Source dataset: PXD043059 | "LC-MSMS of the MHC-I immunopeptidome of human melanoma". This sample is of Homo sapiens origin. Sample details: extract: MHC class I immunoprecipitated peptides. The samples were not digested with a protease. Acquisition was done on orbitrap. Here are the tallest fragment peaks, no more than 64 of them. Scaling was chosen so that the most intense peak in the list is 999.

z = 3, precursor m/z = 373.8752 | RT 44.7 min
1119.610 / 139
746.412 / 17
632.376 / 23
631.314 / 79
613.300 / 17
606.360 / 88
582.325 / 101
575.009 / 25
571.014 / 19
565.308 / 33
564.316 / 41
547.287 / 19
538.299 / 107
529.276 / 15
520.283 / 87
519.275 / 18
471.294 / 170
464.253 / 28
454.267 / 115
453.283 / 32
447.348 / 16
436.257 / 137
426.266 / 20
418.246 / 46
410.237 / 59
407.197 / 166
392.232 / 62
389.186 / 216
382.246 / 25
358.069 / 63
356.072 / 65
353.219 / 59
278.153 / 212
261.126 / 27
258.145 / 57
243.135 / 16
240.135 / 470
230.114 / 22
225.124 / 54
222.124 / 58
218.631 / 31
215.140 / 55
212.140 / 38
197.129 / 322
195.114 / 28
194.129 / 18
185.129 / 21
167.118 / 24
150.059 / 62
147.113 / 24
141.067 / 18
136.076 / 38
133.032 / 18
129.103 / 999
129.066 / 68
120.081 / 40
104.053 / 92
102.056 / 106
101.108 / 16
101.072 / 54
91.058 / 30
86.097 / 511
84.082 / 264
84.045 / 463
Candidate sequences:
1. ELKTQIEKM | high
PTMs: none
Formula: C48H86N12O16S
Precursor mass error: +2.9 ppm
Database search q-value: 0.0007
Protein match: CAP-Gly domain-containing linker protein 1 (CLIP1, P30622)
Protein positions: 658-666
Taxon: Homo sapiens
Order not shown by the fragments: E1-L2, K3-Q5
Peak identities: y1 150.059, y2 278.153, y3 407.197, y4 520.283, b2 243.135, y2-NH3 261.126, y3-H2O 389.186, y5-NH3 631.314, b2-H2O 225.124, b3-H2O 353.219, b4-H2O 454.267, b5-H2O 582.325, a1 102.056, a2 215.140, p 1119.610, LKTQ internal 471.294, immonium E-H2O 84.045, immonium K-NH3 84.082, immonium L/I 86.097, immonium Q 101.072, immonium K 101.108, immonium M 104.053